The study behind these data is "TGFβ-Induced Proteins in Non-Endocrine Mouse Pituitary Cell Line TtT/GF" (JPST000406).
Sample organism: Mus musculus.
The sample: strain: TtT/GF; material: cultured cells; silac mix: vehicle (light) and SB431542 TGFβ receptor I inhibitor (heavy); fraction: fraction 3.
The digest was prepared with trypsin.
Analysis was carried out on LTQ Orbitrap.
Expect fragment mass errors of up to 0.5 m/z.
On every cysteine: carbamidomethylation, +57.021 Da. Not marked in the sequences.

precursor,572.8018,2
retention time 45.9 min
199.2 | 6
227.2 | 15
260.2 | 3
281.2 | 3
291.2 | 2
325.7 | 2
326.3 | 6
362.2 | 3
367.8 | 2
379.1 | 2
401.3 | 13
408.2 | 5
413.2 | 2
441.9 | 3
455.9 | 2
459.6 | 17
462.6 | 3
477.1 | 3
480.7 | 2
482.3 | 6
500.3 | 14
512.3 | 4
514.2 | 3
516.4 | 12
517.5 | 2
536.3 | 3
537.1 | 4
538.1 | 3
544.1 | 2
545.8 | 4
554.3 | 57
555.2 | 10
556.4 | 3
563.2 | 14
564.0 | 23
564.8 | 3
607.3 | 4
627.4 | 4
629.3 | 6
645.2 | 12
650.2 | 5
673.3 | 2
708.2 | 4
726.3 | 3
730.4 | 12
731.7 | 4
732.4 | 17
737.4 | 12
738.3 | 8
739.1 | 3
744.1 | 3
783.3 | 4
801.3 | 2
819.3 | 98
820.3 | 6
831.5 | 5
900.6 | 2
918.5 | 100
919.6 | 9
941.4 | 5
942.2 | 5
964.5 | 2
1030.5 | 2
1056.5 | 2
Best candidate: LLVSSEDYGR(+6.02)
Certainty: near certain
Elemental formula: C43[13C]6H79N13O18 | Monoisotopic mass: 1143.5867 Da | Precursor mass error: +2.0 ppm | Organism: Mus musculus | Observed mass: 1143.589 Da | Order not shown by the fragments: Y8-G9
Matched peaks: y8 at 918.5, y7 at 819.3, prec-H2O^2+ at 564.0, y6 at 732.4, y8^2+ at 459.6, b2 at 227.2, b5 at 500.3, y3 at 401.3, y5 at 645.2, y4 or y9^2+ at 516.4, y8 isotope at 919.6, a2 at 199.2, b3 at 326.3, y7 isotope at 820.3, b6 at 629.3, b5-H2O at 482.3, y5-H2O at 627.4, b7-H2O at 726.3, y7-H2O at 801.3, b4 at 413.2, b9 at 964.5